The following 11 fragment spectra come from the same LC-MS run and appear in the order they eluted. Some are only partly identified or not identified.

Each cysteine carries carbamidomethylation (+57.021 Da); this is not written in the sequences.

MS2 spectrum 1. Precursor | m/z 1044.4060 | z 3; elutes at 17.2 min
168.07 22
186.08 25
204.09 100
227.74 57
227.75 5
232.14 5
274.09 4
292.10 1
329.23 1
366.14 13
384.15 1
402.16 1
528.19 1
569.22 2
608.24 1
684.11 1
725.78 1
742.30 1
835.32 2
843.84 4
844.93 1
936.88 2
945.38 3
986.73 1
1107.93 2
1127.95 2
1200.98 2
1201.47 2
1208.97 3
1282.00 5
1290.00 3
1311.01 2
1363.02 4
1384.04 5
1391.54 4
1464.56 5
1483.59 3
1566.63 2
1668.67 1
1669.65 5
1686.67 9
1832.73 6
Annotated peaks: 232.14 -> y2, 608.24 -> y5, 402.16 -> b4, 384.15 -> b4-H2O, 168.07 -> HexNAc-2H2O oxonium, 186.08 -> HexNAc-H2O oxonium, 204.09 -> HexNAc oxonium, 366.14 -> HexHexNAc oxonium, 528.19 -> Hex2HexNAc oxonium, 742.30 -> Y0(2+), 843.84 -> Y1(2+), 945.38 -> Y2(2+), 1483.59 -> Y0, 1686.67 -> Y1, 1832.73 -> Y1+Fuc
Leading candidate: QTGDVTCNCTDGR carrying about 1648 Da of N-glycan of unsettled composition
ID confidence: strong, 90%

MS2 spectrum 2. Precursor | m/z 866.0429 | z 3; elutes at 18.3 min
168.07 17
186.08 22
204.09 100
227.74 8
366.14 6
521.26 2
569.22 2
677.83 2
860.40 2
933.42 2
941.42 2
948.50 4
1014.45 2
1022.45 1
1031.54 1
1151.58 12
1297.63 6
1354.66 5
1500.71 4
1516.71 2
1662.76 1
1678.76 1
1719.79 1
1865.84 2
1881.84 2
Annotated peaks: none made
Leading candidate: unidentified

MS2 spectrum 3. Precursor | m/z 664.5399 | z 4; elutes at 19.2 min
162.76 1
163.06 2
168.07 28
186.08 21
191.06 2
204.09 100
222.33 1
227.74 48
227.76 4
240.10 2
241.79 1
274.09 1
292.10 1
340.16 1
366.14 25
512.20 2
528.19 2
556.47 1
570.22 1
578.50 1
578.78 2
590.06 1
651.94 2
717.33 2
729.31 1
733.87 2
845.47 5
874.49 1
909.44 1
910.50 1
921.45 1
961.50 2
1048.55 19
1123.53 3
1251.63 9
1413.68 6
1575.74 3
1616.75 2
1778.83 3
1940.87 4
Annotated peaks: none made
Leading candidate: none found

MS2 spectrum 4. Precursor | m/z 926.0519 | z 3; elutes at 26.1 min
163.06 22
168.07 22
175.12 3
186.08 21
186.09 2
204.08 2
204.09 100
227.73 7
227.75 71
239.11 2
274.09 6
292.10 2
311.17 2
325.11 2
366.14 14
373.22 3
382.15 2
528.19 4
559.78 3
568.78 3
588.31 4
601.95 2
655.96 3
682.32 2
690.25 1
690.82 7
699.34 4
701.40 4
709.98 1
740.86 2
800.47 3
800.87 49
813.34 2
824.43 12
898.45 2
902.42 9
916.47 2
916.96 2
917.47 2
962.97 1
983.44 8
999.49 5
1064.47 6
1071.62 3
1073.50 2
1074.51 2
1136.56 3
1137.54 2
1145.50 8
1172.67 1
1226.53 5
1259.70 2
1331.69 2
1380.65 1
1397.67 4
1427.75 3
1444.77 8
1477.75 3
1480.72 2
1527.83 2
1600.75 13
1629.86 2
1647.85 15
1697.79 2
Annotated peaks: 175.12 -> y1, 898.45 -> y7, 999.49 -> y8, 1136.56 -> y9, 568.78 -> y9(2+), 559.78 -> y9-H2O(2+), 382.15 -> b3-NH3, 168.07 -> HexNAc-2H2O oxonium, 186.08 -> HexNAc-H2O oxonium, 204.09 -> HexNAc oxonium, 366.14 -> HexHexNAc oxonium, 528.19 -> Hex2HexNAc oxonium, 601.95 -> Y2(3+), 655.96 -> Y3(3+), 699.34 -> Y0(2+), 709.98 -> Y4(3+), 800.87 -> Y1(2+), 902.42 -> Y2(2+), 983.44 -> Y3(2+), 1064.47 -> Y4(2+), 1145.50 -> Y5(2+), 1397.67 -> Y0, 1600.75 -> Y1, 239.11 -> int(HT)
Leading candidate: FNHTCLTFTTR, glycosylated (about 1378 Da of glycan, composition uncertain)
ID confidence: strong, 90%

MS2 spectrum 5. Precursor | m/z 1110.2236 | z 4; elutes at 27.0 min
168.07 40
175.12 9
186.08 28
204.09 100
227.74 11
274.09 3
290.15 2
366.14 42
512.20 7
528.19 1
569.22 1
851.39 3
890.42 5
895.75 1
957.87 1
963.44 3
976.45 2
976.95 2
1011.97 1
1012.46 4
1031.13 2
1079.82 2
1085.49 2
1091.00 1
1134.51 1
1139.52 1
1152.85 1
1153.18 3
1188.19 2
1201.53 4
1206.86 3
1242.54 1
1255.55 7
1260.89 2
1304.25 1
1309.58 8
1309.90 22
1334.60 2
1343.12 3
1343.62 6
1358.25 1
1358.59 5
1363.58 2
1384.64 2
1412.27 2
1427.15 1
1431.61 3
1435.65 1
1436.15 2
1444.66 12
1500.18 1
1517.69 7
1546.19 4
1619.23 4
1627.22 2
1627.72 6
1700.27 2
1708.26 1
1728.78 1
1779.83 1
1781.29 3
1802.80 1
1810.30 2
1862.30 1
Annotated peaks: 175.12 -> y1, 290.15 -> y2, 851.39 -> y7, 1779.83 -> y15, 890.42 -> y15(2+), 976.45 -> y17(2+), 1011.97 -> y18(2+), 1091.00 -> y20(2+), 1139.52 -> y21-NH3(2+), 168.07 -> HexNAc-2H2O oxonium, 186.08 -> HexNAc-H2O oxonium, 204.09 -> HexNAc oxonium, 366.14 -> HexHexNAc oxonium, 512.20 -> HexHexNAcFuc oxonium, 528.19 -> Hex2HexNAc oxonium, 895.75 -> Y0(3+), 963.44 -> Y1(3+), 1031.13 -> Y2(3+), 1079.82 -> Y2+Fuc(3+), 1343.12 -> Y0(2+), 1444.66 -> Y1(2+), 1517.69 -> Y1+Fuc(2+), 1546.19 -> Y2(2+), 1619.23 -> Y2+Fuc(2+), 1627.22 -> Y3(2+), 1708.26 -> Y4(2+), 976.95 -> y17(2+) iso1, 1343.62 -> Y0(2+) iso1, 1627.72 -> Y3(2+) iso1
Leading candidate: IGGYNGTAGDSLSYHQGRPFSTEDR, glycosylated (about 1753 Da of glycan, composition uncertain)
ID confidence: strong, 90%

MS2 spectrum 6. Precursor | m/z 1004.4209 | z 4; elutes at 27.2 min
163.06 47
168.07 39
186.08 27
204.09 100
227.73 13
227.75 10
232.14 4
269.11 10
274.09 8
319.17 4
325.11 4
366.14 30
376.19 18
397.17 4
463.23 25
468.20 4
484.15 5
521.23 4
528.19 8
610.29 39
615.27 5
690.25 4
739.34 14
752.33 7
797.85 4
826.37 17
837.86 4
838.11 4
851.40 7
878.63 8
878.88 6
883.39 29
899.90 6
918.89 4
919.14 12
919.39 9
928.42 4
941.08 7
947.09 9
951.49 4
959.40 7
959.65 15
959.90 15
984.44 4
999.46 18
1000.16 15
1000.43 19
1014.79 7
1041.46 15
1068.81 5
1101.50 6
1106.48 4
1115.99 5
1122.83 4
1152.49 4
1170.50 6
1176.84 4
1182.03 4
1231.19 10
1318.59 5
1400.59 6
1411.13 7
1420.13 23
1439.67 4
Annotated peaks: 232.14 -> y2, 319.17 -> y3, 376.19 -> y4, 463.23 -> y5, 610.29 -> y6, 739.34 -> y7, 826.37 -> y8, 883.39 -> y9, 984.44 -> y10, 1041.46 -> y11, 521.23 -> y11(2+), 1170.50 -> y12, 1400.59 -> y14, 269.11 -> b2, 397.17 -> b3, 468.20 -> b4, 615.27 -> b5, 752.33 -> b6, 851.40 -> b7, 1152.49 -> y12-H2O, 168.07 -> HexNAc-2H2O oxonium, 186.08 -> HexNAc-H2O oxonium, 204.09 -> HexNAc oxonium, 366.14 -> HexHexNAc oxonium, 528.19 -> Hex2HexNAc oxonium, 947.09 -> Y1(3+), 1014.79 -> Y2(3+), 1068.81 -> Y3(3+), 1122.83 -> Y4(3+), 1176.84 -> Y5(3+), 1318.59 -> Y0(2+), 1420.13 -> Y1(2+)
Leading candidate: MHQAFHVNATVTEEGTGSEFSGSGR, glycosylated (about 1378 Da of glycan, composition uncertain)
ID confidence: strong, 90%

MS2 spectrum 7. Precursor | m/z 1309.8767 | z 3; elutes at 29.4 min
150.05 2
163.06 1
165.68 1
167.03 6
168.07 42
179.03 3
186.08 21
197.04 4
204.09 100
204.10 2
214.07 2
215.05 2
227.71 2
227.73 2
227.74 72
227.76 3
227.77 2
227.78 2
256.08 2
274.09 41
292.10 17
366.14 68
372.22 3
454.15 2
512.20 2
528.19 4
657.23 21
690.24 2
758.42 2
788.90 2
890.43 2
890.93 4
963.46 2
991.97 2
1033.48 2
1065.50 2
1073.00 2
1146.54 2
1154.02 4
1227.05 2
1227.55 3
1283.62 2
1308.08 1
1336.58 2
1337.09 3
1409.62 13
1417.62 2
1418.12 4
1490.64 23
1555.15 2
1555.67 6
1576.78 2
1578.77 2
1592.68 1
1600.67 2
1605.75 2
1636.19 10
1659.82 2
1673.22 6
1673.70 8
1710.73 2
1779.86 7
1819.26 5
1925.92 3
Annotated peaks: 372.22 -> y4, 758.42 -> y7, 1033.48 -> y9, 168.07 -> HexNAc-2H2O oxonium, 186.08 -> HexNAc-H2O oxonium, 204.09 -> HexNAc oxonium, 274.09 -> NeuAc-H2O oxonium, 292.10 -> NeuAc oxonium, 366.14 -> HexHexNAc oxonium, 512.20 -> HexHexNAcFuc oxonium, 528.19 -> Hex2HexNAc oxonium, 657.23 -> HexHexNAcNeuAc oxonium, 788.90 -> Y0(2+), 890.43 -> Y1(2+), 963.46 -> Y1+Fuc(2+), 991.97 -> Y2(2+), 1073.00 -> Y3(2+), 1154.02 -> Y4(2+), 1576.78 -> Y0, 1779.86 -> Y1, 1925.92 -> Y1+Fuc, 890.93 -> Y1(2+) iso1
Leading candidate: KN[+2350.8304]STLCDLCIGPAK
ID confidence: strong, 90%
Matched intensity: 62%

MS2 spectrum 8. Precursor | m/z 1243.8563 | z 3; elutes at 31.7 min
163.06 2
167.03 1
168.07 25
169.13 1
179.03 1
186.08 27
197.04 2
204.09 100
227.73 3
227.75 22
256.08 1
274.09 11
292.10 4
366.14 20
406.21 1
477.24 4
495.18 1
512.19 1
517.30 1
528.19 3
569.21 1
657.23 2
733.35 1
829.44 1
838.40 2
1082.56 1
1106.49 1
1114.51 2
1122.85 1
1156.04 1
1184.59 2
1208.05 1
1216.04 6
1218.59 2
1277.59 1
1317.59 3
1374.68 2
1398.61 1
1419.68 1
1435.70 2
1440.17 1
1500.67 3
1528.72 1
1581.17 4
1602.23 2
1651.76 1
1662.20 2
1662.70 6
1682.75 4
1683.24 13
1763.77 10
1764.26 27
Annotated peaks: 406.21 -> y4, 477.24 -> y5, 838.40 -> y8, 1218.59 -> y12, 1374.68 -> y14, 168.07 -> HexNAc-2H2O oxonium, 186.08 -> HexNAc-H2O oxonium, 204.09 -> HexNAc oxonium, 366.14 -> HexHexNAc oxonium, 528.19 -> Hex2HexNAc oxonium, 1216.04 -> Y1(2+), 1317.59 -> Y2(2+), 1398.61 -> Y3(2+)
Leading candidate: AMNSSSFEGVSGHVVFDASGSR with an N-glycan of about 1502 Da, composition not settled
ID confidence: strong, 90%

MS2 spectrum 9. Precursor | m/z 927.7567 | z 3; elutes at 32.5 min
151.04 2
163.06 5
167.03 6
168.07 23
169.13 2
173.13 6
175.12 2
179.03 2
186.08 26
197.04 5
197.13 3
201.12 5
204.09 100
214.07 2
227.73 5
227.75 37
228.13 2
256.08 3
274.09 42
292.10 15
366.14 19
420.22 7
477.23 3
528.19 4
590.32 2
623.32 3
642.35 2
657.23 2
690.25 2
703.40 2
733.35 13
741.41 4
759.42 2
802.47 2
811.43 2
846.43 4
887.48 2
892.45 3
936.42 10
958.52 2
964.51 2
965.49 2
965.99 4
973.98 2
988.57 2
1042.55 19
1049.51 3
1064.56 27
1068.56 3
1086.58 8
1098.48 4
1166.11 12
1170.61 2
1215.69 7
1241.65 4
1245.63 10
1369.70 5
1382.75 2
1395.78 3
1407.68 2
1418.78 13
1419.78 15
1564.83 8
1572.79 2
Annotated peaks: 477.23 -> y5, 590.32 -> y6, 703.40 -> y7, 802.47 -> y8, 988.57 -> y10, 228.13 -> b2, 168.07 -> HexNAc-2H2O oxonium, 186.08 -> HexNAc-H2O oxonium, 204.09 -> HexNAc oxonium, 366.14 -> HexHexNAc oxonium, 528.19 -> Hex2HexNAc oxonium, 811.43 -> Y2(2+), 892.45 -> Y3(2+), 1215.69 -> Y0, 1418.78 -> Y1, 1564.83 -> Y1+Fuc, 173.13 -> int(LS-CO), 201.12 -> int(LS), 1419.78 -> Y1 iso1
Leading candidate: NLSVVILGASDK, glycosylated (about 1566 Da of glycan, composition uncertain)
ID confidence: strong, 90%

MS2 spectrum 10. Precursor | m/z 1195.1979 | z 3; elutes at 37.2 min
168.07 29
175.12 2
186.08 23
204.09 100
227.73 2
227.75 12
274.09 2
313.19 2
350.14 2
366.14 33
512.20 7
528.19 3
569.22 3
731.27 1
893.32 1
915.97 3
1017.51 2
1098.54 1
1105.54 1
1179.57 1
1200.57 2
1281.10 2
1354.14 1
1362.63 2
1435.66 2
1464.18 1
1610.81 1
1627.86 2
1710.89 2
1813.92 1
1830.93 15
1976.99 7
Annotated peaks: none made
Leading candidate: none found

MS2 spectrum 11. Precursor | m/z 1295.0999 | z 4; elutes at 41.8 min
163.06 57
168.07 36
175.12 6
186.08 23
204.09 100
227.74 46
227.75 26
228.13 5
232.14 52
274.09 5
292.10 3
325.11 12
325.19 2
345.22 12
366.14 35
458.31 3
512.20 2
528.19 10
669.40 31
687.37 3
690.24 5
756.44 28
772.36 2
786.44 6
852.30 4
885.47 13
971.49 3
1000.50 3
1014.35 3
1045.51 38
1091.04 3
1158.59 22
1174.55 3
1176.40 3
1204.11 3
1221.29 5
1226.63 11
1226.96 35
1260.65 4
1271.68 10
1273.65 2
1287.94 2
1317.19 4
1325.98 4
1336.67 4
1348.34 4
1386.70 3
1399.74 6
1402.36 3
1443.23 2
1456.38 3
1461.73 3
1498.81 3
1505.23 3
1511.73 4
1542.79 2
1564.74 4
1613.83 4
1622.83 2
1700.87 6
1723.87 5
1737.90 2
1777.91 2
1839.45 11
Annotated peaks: 175.12 -> y1, 232.14 -> y2, 345.22 -> y3, 458.31 -> y4, 669.40 -> y6, 756.44 -> y7, 885.47 -> y8, 1045.51 -> y9, 1158.59 -> y10, 1271.68 -> y11, 1399.74 -> y12, 1498.81 -> y13, 1613.83 -> y14, 1700.87 -> y15, 1336.67 -> y24(2+), 1542.79 -> y28(2+), 228.13 -> b2, 687.37 -> b6-NH3, 786.44 -> b7-NH3, 1443.23 -> b26-H2O(2+), 168.07 -> HexNAc-2H2O oxonium, 186.08 -> HexNAc-H2O oxonium, 204.09 -> HexNAc oxonium, 366.14 -> HexHexNAc oxonium, 528.19 -> Hex2HexNAc oxonium, 1226.63 -> Y1(3+), 1348.34 -> Y3(3+), 1402.36 -> Y4(3+), 1456.38 -> Y5(3+), 1737.90 -> Y0(2+), 1839.45 -> Y1(2+), 325.19 -> int(PNL), 1226.96 -> Y1(3+) iso1
Leading candidate: LNYTVLVGEKPCTVTVSDVQLLCESPNLIGR carrying about 1703 Da of N-glycan of unsettled composition
ID confidence: strong, 90%

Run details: Peptides were generated by digestion with trypsin. MS/MS fragmentation: HCD.